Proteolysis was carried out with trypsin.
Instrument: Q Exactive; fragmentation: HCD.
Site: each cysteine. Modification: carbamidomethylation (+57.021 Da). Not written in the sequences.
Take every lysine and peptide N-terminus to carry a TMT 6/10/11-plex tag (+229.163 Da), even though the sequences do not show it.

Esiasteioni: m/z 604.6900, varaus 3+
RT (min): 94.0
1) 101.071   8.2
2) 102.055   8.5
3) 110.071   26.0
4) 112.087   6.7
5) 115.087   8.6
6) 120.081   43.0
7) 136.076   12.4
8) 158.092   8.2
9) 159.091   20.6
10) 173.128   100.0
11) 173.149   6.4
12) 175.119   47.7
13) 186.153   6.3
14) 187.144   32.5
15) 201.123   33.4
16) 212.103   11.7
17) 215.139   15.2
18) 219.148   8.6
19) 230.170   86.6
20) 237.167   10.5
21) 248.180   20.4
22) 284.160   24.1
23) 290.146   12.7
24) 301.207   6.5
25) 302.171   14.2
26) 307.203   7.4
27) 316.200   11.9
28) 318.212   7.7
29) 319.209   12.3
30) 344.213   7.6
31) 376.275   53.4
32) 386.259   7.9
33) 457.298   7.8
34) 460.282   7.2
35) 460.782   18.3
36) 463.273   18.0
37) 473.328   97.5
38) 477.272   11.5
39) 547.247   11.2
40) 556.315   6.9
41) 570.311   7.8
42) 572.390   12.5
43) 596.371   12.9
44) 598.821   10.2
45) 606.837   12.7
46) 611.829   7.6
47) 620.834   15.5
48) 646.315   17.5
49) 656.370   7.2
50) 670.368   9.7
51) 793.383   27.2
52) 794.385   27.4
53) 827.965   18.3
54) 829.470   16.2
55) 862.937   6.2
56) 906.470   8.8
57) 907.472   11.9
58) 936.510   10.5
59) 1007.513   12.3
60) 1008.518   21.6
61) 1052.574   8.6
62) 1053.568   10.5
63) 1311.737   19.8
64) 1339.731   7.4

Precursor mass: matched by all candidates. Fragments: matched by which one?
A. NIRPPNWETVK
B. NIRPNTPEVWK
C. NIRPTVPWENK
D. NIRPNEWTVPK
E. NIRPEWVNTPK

NIRPNEWTVPK, listed as D. b and y ions matched to peaks: 4 for A, 5 for B, 4 for C, 12 for D and 8 for E.

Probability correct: 0.99
Identified fragments:
ion	m/z
y2	473.328
whole tag	230.170
y1	376.275
imm. W	159.091
a9	1311.737
b8^2+	620.834
b3-17	596.371
y3	572.390
b6^2+	477.272
b6-17	936.510
y2^2+	237.167
b9^2+	670.368
imm. E	102.055
b7^2+	570.311
b2	457.298
b8-18^2+	611.829
b1	344.213
b9	1339.731
b3^2+	307.203
imm. R-17	112.087